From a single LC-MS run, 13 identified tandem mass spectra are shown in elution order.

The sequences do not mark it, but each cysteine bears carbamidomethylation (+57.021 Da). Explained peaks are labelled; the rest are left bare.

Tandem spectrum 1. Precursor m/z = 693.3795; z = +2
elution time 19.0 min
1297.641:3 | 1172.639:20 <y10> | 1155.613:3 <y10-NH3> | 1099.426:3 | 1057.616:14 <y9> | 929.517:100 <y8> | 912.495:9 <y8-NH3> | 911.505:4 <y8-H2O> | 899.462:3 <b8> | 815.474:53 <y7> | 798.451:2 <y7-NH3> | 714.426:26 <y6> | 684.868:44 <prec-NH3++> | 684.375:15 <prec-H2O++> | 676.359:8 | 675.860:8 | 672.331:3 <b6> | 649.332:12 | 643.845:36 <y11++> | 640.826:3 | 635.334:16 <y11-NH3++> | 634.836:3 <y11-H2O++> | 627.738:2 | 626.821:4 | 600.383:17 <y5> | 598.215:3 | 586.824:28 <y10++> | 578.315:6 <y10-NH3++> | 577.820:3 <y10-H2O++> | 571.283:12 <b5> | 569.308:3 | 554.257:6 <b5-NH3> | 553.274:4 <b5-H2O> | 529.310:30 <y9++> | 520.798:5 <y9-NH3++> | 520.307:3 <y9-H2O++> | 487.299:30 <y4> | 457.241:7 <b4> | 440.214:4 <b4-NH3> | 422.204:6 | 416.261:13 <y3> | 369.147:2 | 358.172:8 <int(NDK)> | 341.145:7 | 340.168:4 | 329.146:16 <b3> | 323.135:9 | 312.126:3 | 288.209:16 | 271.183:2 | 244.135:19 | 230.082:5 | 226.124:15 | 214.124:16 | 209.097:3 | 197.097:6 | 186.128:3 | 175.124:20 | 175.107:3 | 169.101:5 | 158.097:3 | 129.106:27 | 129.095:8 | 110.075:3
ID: VNDKNTNLAQLR, almost certain

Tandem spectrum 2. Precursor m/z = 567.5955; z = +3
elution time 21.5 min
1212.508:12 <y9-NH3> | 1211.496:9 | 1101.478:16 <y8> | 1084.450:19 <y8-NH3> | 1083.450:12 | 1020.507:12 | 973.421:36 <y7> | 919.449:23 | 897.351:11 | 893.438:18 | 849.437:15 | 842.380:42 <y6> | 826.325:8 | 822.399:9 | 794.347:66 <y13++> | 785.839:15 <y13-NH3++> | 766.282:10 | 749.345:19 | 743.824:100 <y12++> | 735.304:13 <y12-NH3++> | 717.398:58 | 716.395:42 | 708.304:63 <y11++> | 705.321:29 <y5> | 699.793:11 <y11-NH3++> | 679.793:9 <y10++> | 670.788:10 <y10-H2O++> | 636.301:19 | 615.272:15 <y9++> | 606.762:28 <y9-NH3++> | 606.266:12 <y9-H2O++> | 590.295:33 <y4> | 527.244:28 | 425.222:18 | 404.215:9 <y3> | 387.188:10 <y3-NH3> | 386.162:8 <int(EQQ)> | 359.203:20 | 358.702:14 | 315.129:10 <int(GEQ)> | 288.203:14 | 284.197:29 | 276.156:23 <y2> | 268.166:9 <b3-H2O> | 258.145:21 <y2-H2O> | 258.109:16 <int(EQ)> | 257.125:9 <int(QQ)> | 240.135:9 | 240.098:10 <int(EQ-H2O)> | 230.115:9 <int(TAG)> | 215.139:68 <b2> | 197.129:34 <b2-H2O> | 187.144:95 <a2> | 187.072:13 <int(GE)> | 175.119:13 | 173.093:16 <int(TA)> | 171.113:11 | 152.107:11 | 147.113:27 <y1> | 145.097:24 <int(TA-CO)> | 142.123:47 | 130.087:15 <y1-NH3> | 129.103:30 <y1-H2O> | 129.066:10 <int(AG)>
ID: ITAGEQQMHDWQEK, almost certain

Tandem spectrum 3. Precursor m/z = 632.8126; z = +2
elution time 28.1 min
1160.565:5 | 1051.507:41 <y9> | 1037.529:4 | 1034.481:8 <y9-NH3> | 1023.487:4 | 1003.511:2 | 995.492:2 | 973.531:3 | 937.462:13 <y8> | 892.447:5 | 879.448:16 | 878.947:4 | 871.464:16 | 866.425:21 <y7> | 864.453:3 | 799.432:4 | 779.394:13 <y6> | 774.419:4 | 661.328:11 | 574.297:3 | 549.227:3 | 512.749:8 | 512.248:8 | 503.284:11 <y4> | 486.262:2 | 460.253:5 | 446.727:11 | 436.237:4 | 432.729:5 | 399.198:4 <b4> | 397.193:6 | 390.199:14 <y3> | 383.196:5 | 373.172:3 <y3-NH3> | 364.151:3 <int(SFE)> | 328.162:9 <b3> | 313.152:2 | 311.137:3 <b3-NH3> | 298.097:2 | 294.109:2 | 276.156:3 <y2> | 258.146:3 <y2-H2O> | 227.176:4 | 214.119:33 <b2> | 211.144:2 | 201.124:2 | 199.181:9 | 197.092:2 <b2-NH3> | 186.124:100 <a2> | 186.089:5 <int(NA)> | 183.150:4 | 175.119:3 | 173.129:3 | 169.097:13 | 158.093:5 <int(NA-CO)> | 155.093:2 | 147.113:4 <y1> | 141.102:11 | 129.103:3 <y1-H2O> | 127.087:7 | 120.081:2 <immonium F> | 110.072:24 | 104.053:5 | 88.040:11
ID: NVNASFELNEK, almost certain

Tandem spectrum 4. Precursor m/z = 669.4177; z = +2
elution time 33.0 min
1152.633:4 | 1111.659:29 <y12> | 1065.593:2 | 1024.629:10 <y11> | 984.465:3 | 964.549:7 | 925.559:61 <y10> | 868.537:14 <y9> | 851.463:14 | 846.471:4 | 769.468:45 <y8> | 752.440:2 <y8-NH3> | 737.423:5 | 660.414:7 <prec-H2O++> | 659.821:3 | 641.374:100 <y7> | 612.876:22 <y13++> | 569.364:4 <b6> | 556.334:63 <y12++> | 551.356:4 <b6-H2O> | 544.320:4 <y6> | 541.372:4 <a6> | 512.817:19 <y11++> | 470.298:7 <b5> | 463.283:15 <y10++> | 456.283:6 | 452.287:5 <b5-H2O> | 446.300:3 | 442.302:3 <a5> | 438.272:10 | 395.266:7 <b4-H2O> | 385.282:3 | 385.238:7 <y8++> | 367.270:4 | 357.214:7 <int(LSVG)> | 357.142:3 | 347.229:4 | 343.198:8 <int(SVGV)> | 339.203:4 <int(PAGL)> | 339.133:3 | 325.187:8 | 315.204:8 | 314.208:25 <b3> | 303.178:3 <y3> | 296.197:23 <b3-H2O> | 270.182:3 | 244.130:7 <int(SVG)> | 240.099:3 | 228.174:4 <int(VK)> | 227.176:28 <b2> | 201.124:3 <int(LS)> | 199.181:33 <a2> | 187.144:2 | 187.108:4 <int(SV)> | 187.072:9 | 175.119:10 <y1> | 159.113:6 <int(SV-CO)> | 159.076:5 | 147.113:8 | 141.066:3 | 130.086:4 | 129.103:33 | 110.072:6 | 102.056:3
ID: LLSVGVKPAGLGAR, almost certain
Probably mixed in: GESTINYQVSLK (2+, m/z 669.85): 147.113 y1, 187.072 b2, 347.229 y3, 446.300 y4, 737.423 y6, 851.463 y7, 964.549 y8, 1065.593 y9, 1152.633 y10

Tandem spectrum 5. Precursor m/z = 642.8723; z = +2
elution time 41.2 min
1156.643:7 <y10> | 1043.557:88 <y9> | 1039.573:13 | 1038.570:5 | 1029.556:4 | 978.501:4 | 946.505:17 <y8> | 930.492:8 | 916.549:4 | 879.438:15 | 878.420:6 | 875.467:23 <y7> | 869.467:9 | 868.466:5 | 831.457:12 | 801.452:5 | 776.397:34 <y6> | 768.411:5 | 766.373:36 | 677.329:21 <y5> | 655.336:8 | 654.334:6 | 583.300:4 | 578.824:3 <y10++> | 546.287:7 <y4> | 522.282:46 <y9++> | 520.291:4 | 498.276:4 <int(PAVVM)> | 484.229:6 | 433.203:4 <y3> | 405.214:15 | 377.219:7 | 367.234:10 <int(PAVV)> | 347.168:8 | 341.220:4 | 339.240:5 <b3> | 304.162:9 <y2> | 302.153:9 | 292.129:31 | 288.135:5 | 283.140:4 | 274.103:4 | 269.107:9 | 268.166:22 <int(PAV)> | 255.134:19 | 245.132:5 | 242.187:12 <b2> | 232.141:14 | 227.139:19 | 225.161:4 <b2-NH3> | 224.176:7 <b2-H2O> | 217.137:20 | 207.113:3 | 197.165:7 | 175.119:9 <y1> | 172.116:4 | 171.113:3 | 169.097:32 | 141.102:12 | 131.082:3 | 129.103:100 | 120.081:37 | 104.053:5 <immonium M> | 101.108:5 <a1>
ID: KLPAVVMLEER, almost certain

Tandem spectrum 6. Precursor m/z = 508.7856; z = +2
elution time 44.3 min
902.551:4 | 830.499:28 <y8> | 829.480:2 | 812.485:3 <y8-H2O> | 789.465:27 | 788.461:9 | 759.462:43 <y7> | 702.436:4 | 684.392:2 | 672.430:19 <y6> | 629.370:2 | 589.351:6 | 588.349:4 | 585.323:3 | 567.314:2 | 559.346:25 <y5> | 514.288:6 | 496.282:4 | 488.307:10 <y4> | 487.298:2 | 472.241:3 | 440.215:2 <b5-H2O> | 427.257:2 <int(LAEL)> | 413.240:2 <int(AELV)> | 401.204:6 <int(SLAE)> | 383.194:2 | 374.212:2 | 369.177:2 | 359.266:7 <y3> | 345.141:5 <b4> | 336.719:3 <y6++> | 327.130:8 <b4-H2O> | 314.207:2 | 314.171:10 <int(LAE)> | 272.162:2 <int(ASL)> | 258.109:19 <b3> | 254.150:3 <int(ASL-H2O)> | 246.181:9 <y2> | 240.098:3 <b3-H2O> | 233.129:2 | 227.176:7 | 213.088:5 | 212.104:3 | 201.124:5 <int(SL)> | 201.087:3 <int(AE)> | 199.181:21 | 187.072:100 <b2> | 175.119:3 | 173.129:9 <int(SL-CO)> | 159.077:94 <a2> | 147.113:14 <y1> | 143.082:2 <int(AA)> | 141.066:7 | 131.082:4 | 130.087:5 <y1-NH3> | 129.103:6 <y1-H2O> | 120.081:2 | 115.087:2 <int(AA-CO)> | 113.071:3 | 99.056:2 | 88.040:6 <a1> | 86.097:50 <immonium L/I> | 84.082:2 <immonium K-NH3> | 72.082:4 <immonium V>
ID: DAASLAELVK, almost certain
Probably mixed in: LLSLTLQAR (2+, m/z 507.82): 175.119 y1, 227.176 b2, 314.207 b3, 374.212 y3, 487.298 y4, 588.349 y5, 788.461 y7

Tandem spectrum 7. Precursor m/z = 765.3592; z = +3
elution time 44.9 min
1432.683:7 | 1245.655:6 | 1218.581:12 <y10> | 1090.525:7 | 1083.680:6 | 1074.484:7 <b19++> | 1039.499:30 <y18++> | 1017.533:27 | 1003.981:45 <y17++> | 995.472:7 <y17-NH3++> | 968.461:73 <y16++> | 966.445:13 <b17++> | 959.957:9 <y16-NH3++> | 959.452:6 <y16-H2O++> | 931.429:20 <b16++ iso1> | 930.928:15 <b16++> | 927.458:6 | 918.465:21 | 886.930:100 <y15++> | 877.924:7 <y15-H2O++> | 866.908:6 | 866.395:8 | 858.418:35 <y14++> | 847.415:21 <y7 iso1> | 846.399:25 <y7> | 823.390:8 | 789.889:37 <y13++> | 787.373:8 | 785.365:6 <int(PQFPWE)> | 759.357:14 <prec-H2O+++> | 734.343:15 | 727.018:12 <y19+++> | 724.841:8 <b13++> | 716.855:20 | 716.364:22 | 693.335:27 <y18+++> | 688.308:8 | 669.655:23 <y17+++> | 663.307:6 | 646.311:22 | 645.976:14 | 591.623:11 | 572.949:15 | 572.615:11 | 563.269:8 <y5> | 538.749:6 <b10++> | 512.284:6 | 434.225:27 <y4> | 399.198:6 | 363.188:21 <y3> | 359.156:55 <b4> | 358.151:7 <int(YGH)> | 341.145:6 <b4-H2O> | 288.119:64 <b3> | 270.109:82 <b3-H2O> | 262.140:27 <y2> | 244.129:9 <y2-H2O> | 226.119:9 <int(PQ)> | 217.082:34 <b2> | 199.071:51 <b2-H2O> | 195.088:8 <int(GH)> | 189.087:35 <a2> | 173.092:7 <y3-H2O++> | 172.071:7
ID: DTAAYGHFGRPQFPWEATDK, almost certain

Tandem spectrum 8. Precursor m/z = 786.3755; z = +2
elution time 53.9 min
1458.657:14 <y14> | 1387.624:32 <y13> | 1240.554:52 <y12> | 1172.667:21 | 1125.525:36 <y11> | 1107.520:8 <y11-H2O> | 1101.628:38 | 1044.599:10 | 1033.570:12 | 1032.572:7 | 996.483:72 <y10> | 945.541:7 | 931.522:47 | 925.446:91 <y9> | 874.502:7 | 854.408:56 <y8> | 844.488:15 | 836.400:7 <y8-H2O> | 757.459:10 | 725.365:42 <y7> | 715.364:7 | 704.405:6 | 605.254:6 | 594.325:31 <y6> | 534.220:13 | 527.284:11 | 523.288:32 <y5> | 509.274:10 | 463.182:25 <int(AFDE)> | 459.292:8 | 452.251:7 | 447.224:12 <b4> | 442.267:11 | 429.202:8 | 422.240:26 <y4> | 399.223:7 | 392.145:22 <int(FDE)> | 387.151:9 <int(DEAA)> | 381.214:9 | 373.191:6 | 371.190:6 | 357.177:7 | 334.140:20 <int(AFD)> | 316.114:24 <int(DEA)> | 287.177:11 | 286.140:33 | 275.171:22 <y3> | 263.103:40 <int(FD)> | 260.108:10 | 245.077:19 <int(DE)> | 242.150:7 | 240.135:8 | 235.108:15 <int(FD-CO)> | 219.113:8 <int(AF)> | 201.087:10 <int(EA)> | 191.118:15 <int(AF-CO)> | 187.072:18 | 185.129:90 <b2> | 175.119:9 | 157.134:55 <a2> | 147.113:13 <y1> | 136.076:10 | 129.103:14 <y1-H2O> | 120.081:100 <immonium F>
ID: IAFDEAAEMATFGAK, almost certain

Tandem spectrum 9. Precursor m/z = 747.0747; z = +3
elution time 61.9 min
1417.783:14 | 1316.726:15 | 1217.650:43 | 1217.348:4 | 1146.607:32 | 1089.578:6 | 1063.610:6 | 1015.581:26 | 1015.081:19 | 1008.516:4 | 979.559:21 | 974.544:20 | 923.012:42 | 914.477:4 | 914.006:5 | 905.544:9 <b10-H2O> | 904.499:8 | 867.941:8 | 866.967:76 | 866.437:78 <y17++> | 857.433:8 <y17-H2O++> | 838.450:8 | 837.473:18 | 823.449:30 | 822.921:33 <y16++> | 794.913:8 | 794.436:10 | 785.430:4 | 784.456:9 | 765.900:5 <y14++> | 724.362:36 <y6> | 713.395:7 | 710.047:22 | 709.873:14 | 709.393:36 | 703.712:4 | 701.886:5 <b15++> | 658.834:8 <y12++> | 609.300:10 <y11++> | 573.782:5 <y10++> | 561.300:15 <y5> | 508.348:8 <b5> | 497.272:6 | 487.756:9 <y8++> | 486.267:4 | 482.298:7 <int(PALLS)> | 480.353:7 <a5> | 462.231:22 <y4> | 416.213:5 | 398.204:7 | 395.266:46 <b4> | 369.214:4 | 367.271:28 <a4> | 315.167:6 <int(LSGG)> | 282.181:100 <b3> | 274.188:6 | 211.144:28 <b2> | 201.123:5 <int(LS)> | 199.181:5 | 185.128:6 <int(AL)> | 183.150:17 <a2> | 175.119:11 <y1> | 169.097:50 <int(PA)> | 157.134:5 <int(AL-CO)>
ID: IPALLSGGLTVAGDHLYVGTER, almost certain

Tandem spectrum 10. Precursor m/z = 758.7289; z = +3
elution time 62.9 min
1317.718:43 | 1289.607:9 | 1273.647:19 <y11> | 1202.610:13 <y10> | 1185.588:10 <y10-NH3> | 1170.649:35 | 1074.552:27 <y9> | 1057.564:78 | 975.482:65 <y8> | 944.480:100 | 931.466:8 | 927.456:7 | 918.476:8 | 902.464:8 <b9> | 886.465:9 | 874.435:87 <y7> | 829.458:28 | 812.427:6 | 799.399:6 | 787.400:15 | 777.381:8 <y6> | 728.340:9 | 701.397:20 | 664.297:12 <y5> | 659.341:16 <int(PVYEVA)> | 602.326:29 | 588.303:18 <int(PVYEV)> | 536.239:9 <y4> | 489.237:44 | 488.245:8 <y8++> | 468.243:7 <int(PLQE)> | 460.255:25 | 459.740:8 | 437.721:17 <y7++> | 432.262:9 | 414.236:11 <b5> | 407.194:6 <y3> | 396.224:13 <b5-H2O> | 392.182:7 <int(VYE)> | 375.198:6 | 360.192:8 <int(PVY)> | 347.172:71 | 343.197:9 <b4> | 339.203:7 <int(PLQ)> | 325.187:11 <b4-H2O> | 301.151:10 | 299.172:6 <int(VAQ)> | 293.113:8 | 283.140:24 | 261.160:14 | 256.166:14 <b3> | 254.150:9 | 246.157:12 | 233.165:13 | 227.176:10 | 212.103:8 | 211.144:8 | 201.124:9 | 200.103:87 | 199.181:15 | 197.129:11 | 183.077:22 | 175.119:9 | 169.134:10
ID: AALSAPVYEVAQVTPLQEMEK, almost certain
Probably mixed in: AQFLIDQVLNEAR (2+, m/z 758.91): 175.119 y1, 200.103 b2, 246.157 y2, 347.172 b3, 375.198 y3, 460.255 b4, 489.237 y4, 602.326 y5, 701.397 y6, 829.458 y7, 944.480 y8, 1057.564 y9, 1170.649 y10, 1317.718 y11

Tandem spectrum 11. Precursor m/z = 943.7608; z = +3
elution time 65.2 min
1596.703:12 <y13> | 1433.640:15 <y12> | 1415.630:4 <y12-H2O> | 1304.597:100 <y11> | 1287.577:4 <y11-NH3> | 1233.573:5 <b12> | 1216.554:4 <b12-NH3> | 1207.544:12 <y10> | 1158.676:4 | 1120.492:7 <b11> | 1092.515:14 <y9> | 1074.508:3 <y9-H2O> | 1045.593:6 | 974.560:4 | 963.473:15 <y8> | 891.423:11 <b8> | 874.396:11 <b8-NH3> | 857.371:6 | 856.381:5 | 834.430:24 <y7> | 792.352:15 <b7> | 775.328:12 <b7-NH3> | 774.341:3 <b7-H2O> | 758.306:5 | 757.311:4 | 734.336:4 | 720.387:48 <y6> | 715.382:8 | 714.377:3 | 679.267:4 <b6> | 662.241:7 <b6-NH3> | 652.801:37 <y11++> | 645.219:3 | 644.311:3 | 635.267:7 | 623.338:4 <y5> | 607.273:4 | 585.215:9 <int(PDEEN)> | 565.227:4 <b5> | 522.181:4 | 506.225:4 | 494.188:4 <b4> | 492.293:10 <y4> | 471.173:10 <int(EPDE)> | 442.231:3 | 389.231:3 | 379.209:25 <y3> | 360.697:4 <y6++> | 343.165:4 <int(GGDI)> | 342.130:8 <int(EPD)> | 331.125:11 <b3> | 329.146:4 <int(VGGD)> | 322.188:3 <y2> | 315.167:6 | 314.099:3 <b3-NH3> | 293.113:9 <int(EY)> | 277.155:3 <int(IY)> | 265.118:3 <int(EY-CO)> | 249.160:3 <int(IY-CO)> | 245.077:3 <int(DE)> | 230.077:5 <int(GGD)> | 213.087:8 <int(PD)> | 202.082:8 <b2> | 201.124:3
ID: SNEYANLVGGDIYEPDEENPMLGFR, almost certain

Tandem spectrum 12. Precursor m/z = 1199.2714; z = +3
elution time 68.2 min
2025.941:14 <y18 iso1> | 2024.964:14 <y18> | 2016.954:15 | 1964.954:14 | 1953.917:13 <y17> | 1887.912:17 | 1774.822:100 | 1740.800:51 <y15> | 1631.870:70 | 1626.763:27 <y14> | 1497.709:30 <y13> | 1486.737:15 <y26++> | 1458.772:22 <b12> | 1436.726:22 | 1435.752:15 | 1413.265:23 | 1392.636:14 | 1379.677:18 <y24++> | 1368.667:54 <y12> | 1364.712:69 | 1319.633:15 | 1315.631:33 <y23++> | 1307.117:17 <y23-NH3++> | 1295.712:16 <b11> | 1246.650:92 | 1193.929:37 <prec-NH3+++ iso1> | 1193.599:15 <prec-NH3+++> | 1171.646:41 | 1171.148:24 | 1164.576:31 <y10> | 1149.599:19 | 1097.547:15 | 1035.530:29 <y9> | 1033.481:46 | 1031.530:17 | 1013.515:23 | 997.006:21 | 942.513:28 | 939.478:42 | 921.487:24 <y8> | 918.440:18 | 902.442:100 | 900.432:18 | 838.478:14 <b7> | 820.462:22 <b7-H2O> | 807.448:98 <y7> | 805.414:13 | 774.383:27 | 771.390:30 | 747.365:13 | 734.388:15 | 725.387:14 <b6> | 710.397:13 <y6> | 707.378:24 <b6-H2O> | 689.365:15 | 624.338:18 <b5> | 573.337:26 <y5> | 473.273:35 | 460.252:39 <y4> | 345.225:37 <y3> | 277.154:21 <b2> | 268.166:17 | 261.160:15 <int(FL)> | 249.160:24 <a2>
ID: YLSFLTLKPTMYIANVNEEGFENNPHLDAVR, almost certain
Probably mixed in: AGDKVETGSMIMVFEVAGAAPVAPVASAPAPTAEPEK (3+, m/z 1199.28): 771.390 y7, 939.478 y9, 1097.547 y11, 1319.633 b13, 1364.712 y14, 1435.752 y15, 1631.870 y17, 1964.954 b20

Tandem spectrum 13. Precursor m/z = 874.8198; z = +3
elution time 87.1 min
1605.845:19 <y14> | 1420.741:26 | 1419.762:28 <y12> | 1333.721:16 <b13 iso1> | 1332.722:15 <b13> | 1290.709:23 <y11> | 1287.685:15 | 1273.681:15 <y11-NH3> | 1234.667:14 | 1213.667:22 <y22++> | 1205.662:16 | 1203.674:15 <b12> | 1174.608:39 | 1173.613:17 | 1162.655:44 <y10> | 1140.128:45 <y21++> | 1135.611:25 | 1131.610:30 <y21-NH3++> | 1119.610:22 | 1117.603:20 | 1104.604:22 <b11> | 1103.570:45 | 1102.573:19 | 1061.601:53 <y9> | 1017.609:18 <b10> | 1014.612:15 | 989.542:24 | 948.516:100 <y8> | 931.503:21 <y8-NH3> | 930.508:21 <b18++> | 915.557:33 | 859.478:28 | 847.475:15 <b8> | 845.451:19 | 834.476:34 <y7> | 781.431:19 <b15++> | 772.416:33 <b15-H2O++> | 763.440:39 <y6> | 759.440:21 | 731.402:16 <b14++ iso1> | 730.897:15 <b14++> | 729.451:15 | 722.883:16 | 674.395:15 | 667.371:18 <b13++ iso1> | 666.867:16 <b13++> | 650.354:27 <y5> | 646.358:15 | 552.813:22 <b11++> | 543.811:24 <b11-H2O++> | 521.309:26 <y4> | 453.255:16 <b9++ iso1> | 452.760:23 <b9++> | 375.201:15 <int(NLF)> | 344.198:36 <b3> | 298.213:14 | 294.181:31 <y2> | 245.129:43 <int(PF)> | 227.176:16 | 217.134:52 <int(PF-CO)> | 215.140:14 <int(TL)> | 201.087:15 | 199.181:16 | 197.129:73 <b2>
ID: VPFPVGLHGISVEQTLNALENLFK, almost certain

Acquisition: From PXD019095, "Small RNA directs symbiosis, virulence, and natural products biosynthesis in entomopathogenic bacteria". The sample comes from Photorhabdus laumondii. Digestion enzyme: trypsin. The measurements were made on Q Exactive.